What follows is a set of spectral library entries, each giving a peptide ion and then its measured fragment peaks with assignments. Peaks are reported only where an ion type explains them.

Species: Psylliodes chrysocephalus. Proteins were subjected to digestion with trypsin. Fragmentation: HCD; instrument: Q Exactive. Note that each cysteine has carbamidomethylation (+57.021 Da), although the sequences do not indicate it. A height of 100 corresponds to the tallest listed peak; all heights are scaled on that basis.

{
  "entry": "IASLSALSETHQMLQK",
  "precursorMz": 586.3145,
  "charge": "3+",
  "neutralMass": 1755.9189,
  "ms2": [[1214.616, 28, "y10+"], [1101.534, 69, "y9+"], [1014.505, 19, "y8+"], [885.464, 20, "y7+"], [822.928, 33, "y15++ iso1"], [822.426, 28, "y15++"], [786.906, 45, "y14++"], [784.411, 23, "y6+"], [686.848, 70, "y12++"], [643.335, 27, "y11++"], [607.812, 28, "y10++"], [551.270, 23, "y9++"], [359.192, 22, "internal ASLS"], [272.160, 41, "b3+"], [258.144, 23, "y2-NH3+"], [254.150, 41, "b3-H2O+"], [185.129, 87, "b2+"], [157.133, 100, "a2+"], [147.113, 22, "y1+"], [129.102, 26, "y1-H2O+"]]
}
Confidence: high